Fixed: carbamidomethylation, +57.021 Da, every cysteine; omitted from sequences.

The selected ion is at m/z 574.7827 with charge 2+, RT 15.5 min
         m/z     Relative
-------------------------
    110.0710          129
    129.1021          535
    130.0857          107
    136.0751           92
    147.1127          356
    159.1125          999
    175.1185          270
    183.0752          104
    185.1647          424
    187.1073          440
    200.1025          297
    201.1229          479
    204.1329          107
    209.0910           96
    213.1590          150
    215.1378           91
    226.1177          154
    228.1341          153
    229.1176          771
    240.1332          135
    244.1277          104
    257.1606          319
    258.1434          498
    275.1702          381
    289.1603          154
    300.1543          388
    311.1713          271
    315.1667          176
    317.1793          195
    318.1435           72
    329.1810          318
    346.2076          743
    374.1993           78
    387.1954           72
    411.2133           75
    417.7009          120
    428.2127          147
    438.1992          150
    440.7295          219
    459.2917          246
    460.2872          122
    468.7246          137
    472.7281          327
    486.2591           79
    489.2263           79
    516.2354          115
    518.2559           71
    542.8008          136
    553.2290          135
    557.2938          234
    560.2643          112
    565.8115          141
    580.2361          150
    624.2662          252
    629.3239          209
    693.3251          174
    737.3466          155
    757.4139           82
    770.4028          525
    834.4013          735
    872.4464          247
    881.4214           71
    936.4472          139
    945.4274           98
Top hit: SVQPLADM(ox)SGK
Certainty: 0.99
Modified residues: oxidation on M8
Formula: C47H81N13O18S
Calculated mass: 1147.5543 Da
Mass error: -3.0 ppm
Explained intensity: 39%
Observed mass: 1147.551 Da
Specificity: one end was not made by the enzyme
Order not fixed by the main ion series: S1-V2, M8-S9
Assigned peaks:
147.1127,y1
204.1329,y2
438.1992,y4
553.2290,y5
624.2662,y6
737.3466,y7
834.4013,y8
417.7009,y8++
187.1073,b2
315.1667,b3
945.4274,b9
129.1021,y1-H2O
130.0857,y1-NH3
374.1993,y4-CH4SO
489.2263,y5-CH4SO
560.2643,y6-CH4SO
770.4028,y8-CH4SO
472.7281,y9-H2O++
159.1125,a2
300.1543,internal LAD

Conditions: Peptides were generated by digestion with trypsin. Instrument: Q Exactive, HCD.